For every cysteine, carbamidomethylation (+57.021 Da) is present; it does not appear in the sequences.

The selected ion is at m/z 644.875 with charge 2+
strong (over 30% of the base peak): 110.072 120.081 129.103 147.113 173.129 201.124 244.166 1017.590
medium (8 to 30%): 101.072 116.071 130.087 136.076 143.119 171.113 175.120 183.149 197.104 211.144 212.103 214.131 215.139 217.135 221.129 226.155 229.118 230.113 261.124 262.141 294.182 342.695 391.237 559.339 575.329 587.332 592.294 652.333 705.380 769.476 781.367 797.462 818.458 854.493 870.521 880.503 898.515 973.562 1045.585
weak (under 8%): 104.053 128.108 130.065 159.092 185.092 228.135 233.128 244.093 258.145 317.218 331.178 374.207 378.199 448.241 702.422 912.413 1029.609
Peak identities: immonium F at 120.081; y1-H2O at 129.103; y1-NH3 at 130.087; immonium Y at 136.076; y1 at 147.113; b2-NH3 at 197.104; b2 at 214.131; y2-H2O at 226.155; y2 at 244.166; y5-H2O(2+) at 294.182; b6(2+) at 342.695; y3-NH3 at 374.207; y3 at 391.237; a5 at 559.339; b5 at 587.332; y6 at 702.422; a7 at 769.476; b7 at 797.462; a8 at 870.521; b8-H2O at 880.503; b8 at 898.515; a9 at 1017.590; b9 at 1045.585
Top hit: GRPYLPLTFPK, probability 99%
Mods: none
Calculated mass: 1287.7339 Da
Intensity explained: 56%
Backbone bonds with an ion: 7 of 10
Measured neutral mass: 1287.735 Da

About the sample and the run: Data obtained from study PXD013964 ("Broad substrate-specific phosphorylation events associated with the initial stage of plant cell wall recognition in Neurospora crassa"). Sample source (organism): Neurospora crassa. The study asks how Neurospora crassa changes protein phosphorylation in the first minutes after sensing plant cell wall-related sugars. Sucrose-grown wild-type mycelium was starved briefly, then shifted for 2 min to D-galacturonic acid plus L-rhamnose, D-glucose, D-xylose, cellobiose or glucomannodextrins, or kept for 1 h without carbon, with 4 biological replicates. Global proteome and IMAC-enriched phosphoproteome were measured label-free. The sample: strain: FGSC 2489; genotype: wild type; medium: Vogel's salts, pre-grown on 2% sucrose; treatment: D-galacturonic acid + L-rhamnose; dose: 1 mM each; time: 2 minute. Protein cleavage by trypsin. Analysis was carried out on Q Exactive.